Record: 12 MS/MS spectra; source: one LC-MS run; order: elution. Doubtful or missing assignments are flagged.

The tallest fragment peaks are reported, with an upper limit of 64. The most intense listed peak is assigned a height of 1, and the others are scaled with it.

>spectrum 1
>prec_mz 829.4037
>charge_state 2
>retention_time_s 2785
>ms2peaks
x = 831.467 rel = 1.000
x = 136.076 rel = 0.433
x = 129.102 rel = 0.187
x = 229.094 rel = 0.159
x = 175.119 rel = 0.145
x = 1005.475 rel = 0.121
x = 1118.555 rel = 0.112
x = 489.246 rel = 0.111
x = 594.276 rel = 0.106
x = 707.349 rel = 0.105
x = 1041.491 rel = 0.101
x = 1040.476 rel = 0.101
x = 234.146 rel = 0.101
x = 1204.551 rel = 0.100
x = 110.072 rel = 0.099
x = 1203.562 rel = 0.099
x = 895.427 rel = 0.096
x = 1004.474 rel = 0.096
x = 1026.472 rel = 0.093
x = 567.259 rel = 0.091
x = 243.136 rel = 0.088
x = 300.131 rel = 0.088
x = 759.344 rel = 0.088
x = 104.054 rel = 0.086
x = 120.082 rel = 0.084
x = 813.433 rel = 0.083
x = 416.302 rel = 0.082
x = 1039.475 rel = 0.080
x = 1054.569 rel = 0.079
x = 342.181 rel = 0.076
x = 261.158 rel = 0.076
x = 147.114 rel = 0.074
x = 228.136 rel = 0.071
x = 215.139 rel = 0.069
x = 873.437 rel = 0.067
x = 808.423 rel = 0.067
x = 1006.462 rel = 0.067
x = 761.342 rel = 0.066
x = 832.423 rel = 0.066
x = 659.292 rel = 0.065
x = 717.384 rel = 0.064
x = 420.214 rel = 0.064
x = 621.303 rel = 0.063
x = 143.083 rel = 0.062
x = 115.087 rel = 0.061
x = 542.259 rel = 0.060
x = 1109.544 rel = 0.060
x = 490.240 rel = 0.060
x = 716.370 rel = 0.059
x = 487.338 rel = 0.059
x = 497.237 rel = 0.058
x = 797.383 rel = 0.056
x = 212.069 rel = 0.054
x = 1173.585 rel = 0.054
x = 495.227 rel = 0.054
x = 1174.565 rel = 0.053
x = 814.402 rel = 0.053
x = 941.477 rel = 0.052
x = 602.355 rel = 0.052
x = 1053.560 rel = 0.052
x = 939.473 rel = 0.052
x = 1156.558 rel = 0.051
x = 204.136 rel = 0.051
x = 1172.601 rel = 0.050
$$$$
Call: LENNALMLTYGGM[Oxidation]SK 0.90
Peak annotations: [(136.076, "Imm-Y"), (129.102, "y_1-H2O"), (234.146, "y_2"), (243.136, "b_2"), (759.344, "y_7"), (104.054, "Imm-M"), (147.114, "y_1"), (215.139, "a_2"), (808.423, "y_8-CH4SO"), (542.259, "b_5"), (495.227, "y_5"), (939.473, "y_9-CH4SO")]
Another precursor seems to contribute: LNDHNISMNYINNINNINNNK, 3+, precursor 829.40. Ions: b_2 228.136, y_2 261.158, y_4 489.246, b_6 707.349, y_6 716.370, b_9 1039.475

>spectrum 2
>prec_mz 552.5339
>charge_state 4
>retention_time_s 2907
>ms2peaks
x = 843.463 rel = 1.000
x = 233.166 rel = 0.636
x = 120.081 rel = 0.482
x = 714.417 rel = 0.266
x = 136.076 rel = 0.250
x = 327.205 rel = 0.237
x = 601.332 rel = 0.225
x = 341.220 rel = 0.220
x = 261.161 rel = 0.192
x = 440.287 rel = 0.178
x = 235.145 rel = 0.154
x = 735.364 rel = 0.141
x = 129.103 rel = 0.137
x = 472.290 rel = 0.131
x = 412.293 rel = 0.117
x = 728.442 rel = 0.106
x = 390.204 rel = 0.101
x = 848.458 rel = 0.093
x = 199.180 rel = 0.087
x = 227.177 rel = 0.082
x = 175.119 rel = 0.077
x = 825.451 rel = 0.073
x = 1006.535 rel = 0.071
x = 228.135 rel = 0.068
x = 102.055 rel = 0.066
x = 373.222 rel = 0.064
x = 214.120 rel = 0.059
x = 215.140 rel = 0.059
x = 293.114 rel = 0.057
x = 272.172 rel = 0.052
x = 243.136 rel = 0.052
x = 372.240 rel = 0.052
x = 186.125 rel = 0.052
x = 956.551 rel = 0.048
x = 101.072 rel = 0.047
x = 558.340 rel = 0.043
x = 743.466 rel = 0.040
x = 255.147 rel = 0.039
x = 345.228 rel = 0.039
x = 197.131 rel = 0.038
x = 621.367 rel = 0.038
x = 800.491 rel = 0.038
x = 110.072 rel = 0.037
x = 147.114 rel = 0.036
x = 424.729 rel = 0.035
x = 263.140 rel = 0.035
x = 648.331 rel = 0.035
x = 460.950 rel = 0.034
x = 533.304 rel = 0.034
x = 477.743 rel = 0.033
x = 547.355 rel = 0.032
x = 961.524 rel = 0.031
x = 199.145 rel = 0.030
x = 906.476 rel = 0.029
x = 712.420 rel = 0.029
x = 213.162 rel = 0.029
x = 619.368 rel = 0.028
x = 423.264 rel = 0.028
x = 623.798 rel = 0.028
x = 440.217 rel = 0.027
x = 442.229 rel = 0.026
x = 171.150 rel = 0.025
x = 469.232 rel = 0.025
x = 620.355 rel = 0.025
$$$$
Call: KFHDLQNAYEILSDETKR 0.90
Peak annotations: [(120.081, "Imm-F"), (136.076, "Imm-Y"), (735.364, "y_6"), (848.458, "y_7"), (175.119, "y_1"), (102.055, "Imm-E"), (101.072, "Imm-Q"), (110.072, "Imm-H"), (424.729, "y_7++"), (648.331, "y_5"), (533.304, "y_4"), (477.743, "b_8++"), (961.524, "y_8"), (623.798, "b_10++"), (442.229, "b_7++"), (469.232, "b_8-NH3++")]
Another precursor seems to contribute: FIELEVTPR, 2+, precursor 552.31. Ions: b_2 261.161, y_2 272.172, y_3 373.222, b_3 390.204, y_4 472.290, y_5 601.332, y_6 714.417, y_7 843.463

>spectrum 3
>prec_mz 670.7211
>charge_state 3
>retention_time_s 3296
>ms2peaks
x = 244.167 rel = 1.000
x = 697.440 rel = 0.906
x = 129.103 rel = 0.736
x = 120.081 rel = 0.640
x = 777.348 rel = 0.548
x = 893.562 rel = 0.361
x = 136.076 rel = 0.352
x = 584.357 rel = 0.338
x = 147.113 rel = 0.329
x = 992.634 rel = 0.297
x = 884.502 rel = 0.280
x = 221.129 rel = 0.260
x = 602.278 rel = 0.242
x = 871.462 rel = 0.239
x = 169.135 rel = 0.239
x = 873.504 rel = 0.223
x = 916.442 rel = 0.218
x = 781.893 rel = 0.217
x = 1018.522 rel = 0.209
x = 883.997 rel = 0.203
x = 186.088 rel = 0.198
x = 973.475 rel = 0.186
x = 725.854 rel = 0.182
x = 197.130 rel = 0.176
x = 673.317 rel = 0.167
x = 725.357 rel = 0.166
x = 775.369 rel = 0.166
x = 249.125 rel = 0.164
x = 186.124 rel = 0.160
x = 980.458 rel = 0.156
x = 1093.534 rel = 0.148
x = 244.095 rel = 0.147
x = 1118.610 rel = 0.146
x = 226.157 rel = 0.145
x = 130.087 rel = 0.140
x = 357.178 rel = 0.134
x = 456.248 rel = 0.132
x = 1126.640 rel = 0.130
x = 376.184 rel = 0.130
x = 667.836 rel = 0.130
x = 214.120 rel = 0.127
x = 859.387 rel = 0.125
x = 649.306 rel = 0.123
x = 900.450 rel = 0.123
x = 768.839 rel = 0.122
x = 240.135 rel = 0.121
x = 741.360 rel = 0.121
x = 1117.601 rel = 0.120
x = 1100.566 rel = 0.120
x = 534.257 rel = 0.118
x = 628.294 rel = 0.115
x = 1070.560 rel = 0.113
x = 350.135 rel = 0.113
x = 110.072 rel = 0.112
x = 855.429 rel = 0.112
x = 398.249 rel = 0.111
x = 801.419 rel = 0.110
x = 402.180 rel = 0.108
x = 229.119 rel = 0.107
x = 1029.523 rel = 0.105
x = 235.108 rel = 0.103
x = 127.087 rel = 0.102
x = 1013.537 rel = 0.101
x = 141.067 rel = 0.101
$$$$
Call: RGILSGIPVVFSAEKPDPK 0.90
Peak annotations: [(244.167, "y_2"), (697.440, "b_7"), (129.103, "y_1-H2O"), (120.081, "Imm-F"), (893.562, "b_9"), (584.357, "b_6"), (147.113, "y_1"), (992.634, "b_10"), (884.502, "b_17++ M+1"), (871.462, "y_8"), (1018.522, "y_9"), (883.997, "b_17++"), (1118.610, "y_10 M+1"), (226.157, "y_2-H2O"), (130.087, "y_1-NH3"), (456.248, "y_4"), (1117.601, "y_10"), (1100.566, "y_10-NH3")]

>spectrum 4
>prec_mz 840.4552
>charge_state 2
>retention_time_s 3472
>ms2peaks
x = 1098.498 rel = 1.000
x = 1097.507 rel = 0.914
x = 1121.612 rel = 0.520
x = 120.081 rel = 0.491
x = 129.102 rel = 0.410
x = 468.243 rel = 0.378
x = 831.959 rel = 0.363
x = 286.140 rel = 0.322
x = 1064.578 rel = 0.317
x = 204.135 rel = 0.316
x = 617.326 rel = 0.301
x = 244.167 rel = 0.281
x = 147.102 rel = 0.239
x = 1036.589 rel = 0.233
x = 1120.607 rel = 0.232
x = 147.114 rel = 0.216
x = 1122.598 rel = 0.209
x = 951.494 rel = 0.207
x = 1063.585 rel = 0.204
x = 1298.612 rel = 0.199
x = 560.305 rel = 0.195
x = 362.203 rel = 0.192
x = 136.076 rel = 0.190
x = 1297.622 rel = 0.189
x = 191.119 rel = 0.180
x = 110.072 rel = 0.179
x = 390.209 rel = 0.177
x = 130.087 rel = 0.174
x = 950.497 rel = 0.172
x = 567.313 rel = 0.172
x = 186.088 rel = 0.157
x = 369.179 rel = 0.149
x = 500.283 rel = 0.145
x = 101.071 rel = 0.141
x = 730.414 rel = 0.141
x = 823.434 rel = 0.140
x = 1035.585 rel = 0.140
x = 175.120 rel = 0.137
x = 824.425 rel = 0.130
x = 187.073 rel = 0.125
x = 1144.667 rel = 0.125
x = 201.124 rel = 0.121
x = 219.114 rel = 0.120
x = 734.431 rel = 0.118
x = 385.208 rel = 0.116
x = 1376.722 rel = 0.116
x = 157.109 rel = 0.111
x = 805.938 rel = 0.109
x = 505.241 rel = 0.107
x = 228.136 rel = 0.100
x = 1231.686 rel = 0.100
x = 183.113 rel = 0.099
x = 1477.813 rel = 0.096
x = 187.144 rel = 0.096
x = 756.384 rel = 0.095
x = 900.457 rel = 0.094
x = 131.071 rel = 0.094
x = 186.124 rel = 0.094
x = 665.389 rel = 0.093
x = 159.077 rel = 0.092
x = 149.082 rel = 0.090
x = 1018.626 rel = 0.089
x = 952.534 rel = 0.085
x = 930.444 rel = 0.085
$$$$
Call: RPIASFMFLGPTGTGK 0.90
Peak annotations: [(120.081, "Imm-F"), (129.102, "y_1-H2O"), (204.135, "y_2"), (617.326, "y_7"), (1120.607, "b_10"), (147.114, "y_1"), (951.494, "b_8 M+1"), (1063.585, "b_9"), (560.305, "y_6"), (362.203, "y_4"), (130.087, "y_1-NH3"), (950.497, "b_8"), (730.414, "y_8"), (1035.585, "a_9"), (186.124, "y_2-H2O")]

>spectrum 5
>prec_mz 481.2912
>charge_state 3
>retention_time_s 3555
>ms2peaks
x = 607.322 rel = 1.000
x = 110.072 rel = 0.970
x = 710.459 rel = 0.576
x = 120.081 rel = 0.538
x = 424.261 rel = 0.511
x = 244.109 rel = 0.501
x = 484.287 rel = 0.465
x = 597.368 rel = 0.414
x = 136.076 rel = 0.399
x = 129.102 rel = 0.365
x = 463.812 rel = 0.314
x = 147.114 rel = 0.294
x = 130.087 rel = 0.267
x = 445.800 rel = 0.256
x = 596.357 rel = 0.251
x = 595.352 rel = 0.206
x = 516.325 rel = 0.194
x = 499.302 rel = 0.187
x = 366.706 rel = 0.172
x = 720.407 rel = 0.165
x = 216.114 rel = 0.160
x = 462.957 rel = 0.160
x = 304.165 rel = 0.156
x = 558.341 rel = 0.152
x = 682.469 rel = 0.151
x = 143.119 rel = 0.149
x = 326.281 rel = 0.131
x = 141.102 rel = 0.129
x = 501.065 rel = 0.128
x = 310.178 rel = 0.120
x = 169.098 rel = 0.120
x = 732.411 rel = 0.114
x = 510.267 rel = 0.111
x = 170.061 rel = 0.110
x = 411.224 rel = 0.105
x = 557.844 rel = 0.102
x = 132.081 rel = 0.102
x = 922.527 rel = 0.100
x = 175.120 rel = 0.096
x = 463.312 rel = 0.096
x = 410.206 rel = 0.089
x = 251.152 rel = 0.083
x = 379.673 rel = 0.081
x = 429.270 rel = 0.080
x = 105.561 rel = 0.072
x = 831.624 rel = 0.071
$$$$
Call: RLVDLLHLATYK 0.99
Peak annotations: [(110.072, "Imm-H"), (710.459, "b_6"), (424.261, "b_7++"), (484.287, "b_4"), (597.368, "b_5"), (136.076, "Imm-Y"), (129.102, "y_1-H2O"), (147.114, "y_1"), (130.087, "y_1-NH3"), (595.352, "y_5"), (516.325, "b_9++"), (366.706, "y_6++"), (558.341, "b_10-NH3++"), (682.469, "a_6"), (310.178, "y_2"), (732.411, "y_6"), (411.224, "y_3"), (557.844, "b_10-H2O++"), (251.152, "internal LH")]

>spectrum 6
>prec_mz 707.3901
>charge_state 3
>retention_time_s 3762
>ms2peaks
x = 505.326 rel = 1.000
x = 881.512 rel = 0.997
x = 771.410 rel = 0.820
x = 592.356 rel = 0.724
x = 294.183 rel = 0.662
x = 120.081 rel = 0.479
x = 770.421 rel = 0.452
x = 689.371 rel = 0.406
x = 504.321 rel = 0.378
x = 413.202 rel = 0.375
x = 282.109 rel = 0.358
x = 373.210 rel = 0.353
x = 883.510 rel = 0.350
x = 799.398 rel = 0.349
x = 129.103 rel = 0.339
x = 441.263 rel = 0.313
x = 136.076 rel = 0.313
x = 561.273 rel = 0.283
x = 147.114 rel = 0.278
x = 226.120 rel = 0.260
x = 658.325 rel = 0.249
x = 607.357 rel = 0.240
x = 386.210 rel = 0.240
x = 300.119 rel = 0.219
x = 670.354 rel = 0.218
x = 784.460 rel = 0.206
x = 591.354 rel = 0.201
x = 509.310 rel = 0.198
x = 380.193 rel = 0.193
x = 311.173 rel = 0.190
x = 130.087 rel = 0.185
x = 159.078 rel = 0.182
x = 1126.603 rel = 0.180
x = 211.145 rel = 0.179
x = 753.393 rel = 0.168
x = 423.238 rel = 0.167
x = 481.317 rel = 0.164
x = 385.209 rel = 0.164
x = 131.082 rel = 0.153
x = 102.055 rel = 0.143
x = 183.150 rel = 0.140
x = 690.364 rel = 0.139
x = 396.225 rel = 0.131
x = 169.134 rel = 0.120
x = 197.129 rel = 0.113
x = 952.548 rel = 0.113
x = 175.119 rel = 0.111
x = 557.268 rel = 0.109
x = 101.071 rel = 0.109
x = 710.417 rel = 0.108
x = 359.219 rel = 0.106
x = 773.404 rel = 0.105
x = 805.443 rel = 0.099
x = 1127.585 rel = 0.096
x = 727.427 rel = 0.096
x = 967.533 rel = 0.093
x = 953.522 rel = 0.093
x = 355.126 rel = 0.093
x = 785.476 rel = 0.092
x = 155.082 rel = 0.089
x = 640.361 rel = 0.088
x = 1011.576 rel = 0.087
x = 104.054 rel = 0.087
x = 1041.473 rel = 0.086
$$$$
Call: MPTTINIPVNSAPGALGLPEK 0.90
Peak annotations: [(881.512, "y_9"), (771.410, "b_7"), (373.210, "y_3"), (129.103, "y_1-H2O"), (441.263, "y_9++"), (147.114, "y_1"), (226.120, "internal APG"), (658.325, "b_6"), (784.460, "y_8"), (509.310, "internal PGALGL"), (311.173, "internal PVN"), (130.087, "y_1-NH3"), (753.393, "b_7-H2O"), (102.055, "Imm-E"), (396.225, "internal PGALG"), (952.548, "y_10"), (710.417, "y_7-NH3"), (967.533, "b_9"), (104.054, "Imm-M")]

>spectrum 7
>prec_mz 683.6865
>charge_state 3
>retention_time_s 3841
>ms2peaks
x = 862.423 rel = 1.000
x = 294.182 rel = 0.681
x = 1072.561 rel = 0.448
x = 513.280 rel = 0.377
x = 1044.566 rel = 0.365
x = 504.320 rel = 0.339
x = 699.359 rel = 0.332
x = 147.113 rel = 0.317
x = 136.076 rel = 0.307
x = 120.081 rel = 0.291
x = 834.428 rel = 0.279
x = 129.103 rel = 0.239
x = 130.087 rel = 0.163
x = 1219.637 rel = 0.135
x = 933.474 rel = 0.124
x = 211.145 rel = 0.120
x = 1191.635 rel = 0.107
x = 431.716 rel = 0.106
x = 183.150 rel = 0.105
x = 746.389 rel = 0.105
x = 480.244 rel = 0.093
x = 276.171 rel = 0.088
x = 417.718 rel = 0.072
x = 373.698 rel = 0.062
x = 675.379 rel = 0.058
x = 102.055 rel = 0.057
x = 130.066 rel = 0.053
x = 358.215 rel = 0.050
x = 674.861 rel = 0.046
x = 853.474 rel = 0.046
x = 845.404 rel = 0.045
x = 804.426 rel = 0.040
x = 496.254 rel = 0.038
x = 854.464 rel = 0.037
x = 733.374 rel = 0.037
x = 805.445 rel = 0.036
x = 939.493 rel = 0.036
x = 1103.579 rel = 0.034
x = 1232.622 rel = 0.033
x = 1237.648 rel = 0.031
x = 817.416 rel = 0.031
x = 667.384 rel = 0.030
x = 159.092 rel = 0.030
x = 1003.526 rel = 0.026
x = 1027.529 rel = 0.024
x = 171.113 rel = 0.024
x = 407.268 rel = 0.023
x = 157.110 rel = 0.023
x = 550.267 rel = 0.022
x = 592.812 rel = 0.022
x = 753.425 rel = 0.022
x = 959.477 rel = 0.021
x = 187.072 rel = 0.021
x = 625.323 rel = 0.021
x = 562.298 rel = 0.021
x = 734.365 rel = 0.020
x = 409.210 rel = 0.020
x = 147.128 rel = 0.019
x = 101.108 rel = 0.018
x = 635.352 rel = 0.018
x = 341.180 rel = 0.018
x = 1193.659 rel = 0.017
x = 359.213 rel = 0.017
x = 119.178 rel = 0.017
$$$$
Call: REYLLEELGEAPVDLM[Oxidation]R 0.90
Peak annotations: [(136.076, "Imm-Y"), (933.474, "b_7"), (746.389, "y_6"), (373.698, "y_6++"), (675.379, "b_5"), (102.055, "Imm-E"), (804.426, "b_6"), (939.493, "y_9-CH4SO"), (1103.579, "b_9"), (1232.622, "b_10"), (817.416, "y_7"), (157.110, "y_1-H2O"), (550.267, "y_4"), (753.425, "y_7-CH4SO"), (562.298, "b_4"), (409.210, "y_7++")]

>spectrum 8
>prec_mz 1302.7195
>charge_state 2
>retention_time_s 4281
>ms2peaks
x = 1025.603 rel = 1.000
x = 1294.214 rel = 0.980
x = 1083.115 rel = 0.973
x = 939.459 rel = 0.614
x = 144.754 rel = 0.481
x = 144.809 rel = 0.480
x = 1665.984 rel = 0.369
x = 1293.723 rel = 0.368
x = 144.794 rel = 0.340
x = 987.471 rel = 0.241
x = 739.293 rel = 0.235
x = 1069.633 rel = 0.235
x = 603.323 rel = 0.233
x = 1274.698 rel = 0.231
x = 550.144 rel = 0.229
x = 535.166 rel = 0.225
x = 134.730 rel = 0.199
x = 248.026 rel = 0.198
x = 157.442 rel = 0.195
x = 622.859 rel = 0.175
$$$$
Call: INPDDRIDILGLAELAPGKPVTMR 0.60
Peak annotations: [(1025.603, "y_19++"), (1294.214, "prec-NH3++"), (1083.115, "y_20++"), (939.459, "b_8"), (1665.984, "y_16"), (1293.723, "prec-H2O++"), (1069.633, "y_10")]

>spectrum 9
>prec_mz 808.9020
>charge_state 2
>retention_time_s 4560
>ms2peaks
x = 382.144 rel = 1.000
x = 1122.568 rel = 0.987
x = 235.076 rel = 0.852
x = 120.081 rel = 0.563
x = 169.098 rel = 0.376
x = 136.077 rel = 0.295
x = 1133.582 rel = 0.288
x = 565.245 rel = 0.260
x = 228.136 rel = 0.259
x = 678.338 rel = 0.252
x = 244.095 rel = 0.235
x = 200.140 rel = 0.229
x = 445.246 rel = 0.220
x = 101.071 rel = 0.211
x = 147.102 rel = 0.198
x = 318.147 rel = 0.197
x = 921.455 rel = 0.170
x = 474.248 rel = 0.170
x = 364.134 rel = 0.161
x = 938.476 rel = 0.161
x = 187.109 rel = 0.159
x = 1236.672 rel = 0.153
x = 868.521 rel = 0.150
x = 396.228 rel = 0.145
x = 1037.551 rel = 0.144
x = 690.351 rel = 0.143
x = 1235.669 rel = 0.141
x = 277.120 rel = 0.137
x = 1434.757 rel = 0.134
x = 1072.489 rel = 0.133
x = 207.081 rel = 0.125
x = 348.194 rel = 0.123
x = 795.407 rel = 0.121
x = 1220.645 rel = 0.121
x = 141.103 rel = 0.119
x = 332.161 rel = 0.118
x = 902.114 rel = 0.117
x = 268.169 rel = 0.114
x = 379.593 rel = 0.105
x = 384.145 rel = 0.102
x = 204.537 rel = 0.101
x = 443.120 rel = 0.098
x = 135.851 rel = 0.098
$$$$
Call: M[Oxidation]SFLPSFILSDESK 0.90
Peak annotations: [(382.144, "b_3"), (1122.568, "y_10"), (235.076, "b_2"), (120.081, "Imm-F"), (565.245, "y_5"), (678.338, "y_6"), (445.246, "internal SFLP"), (318.147, "b_3-CH4SO"), (921.455, "b_8-H2O"), (364.134, "b_3-H2O"), (938.476, "y_8"), (1236.672, "y_11 M+1"), (1235.669, "y_11"), (207.081, "a_2"), (348.194, "internal SFL"), (332.161, "internal PSF")]

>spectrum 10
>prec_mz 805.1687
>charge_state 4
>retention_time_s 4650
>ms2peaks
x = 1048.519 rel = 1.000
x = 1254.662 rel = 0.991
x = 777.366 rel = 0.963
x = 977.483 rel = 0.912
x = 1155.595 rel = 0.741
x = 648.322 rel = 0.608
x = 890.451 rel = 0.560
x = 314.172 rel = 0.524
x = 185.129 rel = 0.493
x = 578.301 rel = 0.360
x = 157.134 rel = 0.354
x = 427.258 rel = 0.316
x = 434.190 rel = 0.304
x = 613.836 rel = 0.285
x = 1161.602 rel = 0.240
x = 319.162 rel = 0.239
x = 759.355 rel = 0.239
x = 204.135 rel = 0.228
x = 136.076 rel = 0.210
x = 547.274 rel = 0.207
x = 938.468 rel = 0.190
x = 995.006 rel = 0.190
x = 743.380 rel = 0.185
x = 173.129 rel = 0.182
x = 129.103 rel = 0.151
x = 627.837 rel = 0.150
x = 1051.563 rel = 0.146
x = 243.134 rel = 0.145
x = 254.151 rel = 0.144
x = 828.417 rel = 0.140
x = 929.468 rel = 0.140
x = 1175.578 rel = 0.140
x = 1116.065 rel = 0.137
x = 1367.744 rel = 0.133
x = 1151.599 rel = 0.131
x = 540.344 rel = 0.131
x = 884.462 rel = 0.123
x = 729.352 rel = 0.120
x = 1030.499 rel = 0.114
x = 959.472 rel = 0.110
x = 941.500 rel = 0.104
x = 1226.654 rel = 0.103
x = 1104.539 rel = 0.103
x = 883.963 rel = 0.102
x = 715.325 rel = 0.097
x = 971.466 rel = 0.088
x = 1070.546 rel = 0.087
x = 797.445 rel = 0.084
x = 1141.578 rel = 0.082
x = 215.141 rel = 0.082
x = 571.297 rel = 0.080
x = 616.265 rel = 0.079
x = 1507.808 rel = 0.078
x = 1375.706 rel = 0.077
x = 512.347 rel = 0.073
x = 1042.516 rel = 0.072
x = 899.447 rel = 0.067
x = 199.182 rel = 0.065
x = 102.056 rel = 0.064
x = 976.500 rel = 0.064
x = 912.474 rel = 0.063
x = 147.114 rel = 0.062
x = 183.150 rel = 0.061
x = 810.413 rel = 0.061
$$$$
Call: ILKDEGSKDVDVGEPIAYIADVDDDLATIK 0.60
Peak annotations: [(1155.595, "b_22-H2O++"), (890.451, "y_8"), (136.076, "Imm-Y"), (743.380, "b_7"), (129.103, "y_1-H2O"), (929.468, "b_26+++"), (1175.578, "y_11"), (884.462, "b_17++ M+1"), (1104.539, "y_10"), (883.963, "b_17++"), (199.182, "a_2"), (102.056, "Imm-E"), (147.114, "y_1")]

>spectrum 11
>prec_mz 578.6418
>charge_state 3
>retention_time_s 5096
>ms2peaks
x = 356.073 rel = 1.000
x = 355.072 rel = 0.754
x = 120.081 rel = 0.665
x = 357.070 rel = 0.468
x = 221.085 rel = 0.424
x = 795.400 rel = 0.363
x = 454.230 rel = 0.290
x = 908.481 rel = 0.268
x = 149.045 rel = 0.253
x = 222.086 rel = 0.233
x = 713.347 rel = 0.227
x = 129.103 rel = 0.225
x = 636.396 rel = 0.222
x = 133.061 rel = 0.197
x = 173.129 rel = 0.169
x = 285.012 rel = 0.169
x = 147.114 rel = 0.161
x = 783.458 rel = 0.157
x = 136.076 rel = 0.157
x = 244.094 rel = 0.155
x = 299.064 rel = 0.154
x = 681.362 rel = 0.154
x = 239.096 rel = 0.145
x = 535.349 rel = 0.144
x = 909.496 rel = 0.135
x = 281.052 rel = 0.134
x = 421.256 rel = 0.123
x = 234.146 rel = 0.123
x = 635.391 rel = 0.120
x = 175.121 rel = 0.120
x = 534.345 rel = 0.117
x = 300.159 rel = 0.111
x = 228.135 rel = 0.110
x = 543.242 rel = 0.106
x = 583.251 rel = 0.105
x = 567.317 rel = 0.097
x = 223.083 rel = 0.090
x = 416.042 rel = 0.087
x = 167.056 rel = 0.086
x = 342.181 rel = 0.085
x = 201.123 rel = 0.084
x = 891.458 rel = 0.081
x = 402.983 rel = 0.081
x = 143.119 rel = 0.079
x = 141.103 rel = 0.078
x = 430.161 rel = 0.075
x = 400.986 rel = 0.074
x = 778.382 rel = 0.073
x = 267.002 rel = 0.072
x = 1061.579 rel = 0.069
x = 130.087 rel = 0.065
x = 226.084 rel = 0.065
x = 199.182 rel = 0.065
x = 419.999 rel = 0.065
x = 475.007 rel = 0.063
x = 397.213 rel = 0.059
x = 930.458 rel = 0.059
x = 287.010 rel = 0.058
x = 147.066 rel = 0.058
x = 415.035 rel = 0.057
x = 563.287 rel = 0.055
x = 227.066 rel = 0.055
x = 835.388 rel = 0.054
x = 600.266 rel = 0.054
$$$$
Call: DQGELIGILNNLGYSK 0.99
Peak annotations: [(795.400, "y_7"), (454.230, "y_4"), (908.481, "y_8"), (713.347, "b_7"), (129.103, "y_1-H2O"), (147.114, "y_1"), (136.076, "Imm-Y"), (244.094, "b_2"), (681.362, "y_6"), (234.146, "y_2"), (300.159, "internal GEL"), (543.242, "b_5"), (567.317, "y_5"), (342.181, "internal LNN"), (891.458, "y_8-NH3"), (430.161, "b_4"), (778.382, "y_7-NH3"), (1061.579, "y_10-NH3"), (130.087, "y_1-NH3"), (226.084, "b_2-H2O"), (397.213, "y_3"), (227.066, "b_2-NH3")]

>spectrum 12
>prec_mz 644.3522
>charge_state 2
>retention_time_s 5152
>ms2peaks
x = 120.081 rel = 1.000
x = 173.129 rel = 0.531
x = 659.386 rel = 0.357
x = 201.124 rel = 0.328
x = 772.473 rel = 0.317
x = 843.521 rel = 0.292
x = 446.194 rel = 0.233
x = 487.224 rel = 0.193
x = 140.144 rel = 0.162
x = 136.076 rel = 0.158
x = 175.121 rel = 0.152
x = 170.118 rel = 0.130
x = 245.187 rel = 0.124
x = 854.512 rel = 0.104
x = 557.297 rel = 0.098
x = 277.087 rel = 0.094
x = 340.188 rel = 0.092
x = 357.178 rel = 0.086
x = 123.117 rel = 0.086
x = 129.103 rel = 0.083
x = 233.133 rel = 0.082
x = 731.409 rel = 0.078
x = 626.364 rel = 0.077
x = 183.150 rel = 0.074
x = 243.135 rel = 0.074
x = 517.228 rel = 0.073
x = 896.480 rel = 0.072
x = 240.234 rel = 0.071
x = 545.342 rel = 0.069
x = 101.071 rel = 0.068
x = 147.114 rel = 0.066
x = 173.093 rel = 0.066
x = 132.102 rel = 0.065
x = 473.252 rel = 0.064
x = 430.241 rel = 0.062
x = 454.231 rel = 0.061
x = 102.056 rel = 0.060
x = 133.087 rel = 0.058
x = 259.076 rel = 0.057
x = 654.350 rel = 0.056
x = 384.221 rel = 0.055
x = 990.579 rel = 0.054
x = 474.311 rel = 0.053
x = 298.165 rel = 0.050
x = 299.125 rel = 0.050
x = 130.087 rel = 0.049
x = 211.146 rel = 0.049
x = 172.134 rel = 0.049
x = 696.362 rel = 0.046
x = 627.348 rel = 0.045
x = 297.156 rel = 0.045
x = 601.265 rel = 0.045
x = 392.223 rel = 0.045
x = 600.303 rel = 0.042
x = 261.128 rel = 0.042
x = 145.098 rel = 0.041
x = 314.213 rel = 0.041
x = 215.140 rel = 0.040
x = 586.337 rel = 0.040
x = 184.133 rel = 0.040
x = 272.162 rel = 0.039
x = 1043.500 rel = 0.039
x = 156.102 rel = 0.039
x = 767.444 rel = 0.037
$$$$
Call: TVIENPLEM[Oxidation]LL 0.99
Peak annotations: [(173.129, "a_2"), (201.124, "b_2"), (487.224, "internal PLEM[Oxidation]"), (245.187, "y_2"), (557.297, "b_5"), (340.188, "internal PLE"), (357.178, "internal IEN"), (731.409, "y_6"), (896.480, "b_8"), (132.102, "y_1"), (454.231, "internal IENP"), (102.056, "Imm-E"), (654.350, "b_6"), (392.223, "y_3"), (314.213, "b_3"), (1043.500, "b_9"), (767.444, "b_7")]

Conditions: Sampled organism(s): Saccharomyces cerevisiae. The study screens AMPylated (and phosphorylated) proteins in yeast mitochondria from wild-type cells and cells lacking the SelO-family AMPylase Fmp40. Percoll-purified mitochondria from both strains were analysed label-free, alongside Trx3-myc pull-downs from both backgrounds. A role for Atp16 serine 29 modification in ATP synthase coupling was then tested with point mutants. Conditions of this sample: material: mitochondria; genotype: wild type; method: Orbitrap Exploris 480, DDA positive mode. The peptides come from proteins digested with trypsin. The fragments were produced by HCD.